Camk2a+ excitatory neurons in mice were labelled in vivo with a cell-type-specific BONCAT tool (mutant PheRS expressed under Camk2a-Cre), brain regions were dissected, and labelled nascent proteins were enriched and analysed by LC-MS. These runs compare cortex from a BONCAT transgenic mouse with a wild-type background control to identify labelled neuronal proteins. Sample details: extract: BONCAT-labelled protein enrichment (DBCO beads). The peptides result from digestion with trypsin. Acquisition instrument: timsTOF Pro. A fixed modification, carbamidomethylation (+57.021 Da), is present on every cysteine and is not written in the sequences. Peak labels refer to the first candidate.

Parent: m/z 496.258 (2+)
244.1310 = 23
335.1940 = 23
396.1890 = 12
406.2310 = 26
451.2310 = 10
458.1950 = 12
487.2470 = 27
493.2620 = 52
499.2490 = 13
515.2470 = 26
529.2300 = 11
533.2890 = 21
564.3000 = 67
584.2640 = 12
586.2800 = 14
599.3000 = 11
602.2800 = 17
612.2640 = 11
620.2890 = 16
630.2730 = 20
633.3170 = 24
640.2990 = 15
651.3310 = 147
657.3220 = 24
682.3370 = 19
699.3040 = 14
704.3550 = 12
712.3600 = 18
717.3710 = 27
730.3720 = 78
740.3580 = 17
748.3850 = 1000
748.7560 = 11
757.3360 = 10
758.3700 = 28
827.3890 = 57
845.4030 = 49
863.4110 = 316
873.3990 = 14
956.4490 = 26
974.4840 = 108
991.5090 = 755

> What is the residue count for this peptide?
Residues: 10.

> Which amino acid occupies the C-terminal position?
K, that is, lysine.

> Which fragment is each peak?
y(8) (748.39), precursor (991.51), y(9) (863.41), y(7) (651.33), y(8)-18 (730.37), y(6) (564.30), b(9)-18 (827.39), y(5) (493.26), b(9) (845.40), b(8) (758.37), precursor-18^2+ (487.25), int. PSASAT (515.25), y(4) (406.23), y(7)-18 (633.32), b(7) (657.32), y(3) (335.19), b(2) (244.13), b(8)-18 (740.36), b(7)-17 (640.30), b(6) (586.28), b(5) (499.25)

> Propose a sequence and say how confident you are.
KDPSASATSK
Estimated confidence: 0.99
Also possible: none in contention

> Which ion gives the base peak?
m/z 748.3850 is assigned as y(8), that is, the last 8 residues (PSASATSK), charge 1+.

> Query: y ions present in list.
y3, y4, y5, y6, y7, y8 and y9.

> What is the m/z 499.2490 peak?
The peak at m/z 499.2490 is b(5): the first 5 residues (KDPSA), charge 1+.

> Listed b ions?
b2, b5, b6, b7, b8 and b9.